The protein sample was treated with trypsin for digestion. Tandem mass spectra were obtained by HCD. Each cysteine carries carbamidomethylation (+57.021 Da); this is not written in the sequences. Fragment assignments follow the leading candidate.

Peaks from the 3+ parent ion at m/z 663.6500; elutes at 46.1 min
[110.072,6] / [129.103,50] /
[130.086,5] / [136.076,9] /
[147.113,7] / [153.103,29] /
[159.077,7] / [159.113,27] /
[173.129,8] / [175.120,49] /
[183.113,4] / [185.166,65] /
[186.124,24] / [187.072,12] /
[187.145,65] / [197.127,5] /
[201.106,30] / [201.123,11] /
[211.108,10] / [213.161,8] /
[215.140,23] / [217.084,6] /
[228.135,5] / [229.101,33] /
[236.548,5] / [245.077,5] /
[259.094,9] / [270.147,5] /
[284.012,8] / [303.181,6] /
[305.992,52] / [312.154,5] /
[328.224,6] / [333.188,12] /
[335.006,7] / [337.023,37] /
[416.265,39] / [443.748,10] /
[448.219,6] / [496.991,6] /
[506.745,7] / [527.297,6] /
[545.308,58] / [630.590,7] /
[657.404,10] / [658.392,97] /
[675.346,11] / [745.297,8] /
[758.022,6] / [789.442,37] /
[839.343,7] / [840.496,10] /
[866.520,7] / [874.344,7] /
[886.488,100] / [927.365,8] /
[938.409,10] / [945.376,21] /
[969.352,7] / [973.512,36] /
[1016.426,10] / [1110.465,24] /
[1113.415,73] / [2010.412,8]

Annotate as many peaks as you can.
175.120 (y1), 303.181 (y2), 416.265 (y3), 545.308 (y4), 658.392 (y5), 789.442 (y6), 886.488 (y7), 443.748 (y7++), 973.512 (y8), 186.124 (b2), 745.297 (b7), 874.344 (b8), 945.376 (b9), 1016.426 (b10), 527.297 (y4-H2O), 927.365 (b9-H2O)

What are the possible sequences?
{"GKEDEGEEAASPMLQ[Deamidated]IQR": "very strong, 99%"}